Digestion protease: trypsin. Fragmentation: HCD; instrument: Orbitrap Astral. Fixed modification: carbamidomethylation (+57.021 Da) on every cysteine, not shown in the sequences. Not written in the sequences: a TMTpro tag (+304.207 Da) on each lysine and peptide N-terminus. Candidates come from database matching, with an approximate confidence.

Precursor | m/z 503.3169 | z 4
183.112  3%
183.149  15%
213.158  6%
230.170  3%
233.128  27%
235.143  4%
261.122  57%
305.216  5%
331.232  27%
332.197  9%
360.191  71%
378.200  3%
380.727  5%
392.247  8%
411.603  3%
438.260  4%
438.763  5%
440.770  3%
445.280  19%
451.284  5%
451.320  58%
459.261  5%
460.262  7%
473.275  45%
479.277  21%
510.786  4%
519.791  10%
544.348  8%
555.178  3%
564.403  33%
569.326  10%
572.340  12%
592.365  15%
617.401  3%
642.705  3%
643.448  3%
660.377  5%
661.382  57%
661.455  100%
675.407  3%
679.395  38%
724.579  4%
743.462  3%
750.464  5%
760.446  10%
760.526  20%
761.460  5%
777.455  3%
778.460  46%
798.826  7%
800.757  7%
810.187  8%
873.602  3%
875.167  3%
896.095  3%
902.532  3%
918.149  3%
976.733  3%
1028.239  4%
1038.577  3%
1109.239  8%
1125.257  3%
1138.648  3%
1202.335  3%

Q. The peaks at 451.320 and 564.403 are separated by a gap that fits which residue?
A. The observed gap, 113.083, agrees with the residue mass of leucine or isoleucine (L/I), 113.084.

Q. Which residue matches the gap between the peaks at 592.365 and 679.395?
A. For a gap of 87.030, the match is serine (S), with residue mass 87.032.

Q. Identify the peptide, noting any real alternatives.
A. SSLSVPYVIVPLK - confident, 99%

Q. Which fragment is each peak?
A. 451.320 -> y1, 564.403 -> y2, 661.455 -> y3, 331.232 -> y3++, 760.526 -> y4, 873.602 -> y5, 392.247 -> b1, 479.277 -> b2, 592.365 -> b3, 679.395 -> b4, 778.460 -> b5, 1038.577 -> b7, 643.448 -> y3-H2O, 661.382 -> b4-H2O, 760.446 -> b5-H2O, 451.284 -> a2, 750.464 -> a5, 213.158 -> internal VI, 233.128 -> internal PY-CO, 261.122 -> internal PY, 360.191 -> internal VPY, 459.261 -> internal VPYV, 473.275 -> internal PYVI, 572.340 -> internal PYVIV, 305.216 -> whole tag

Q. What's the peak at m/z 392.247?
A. That peak, m/z 392.247, is b1: the first residue (S), charge 1+.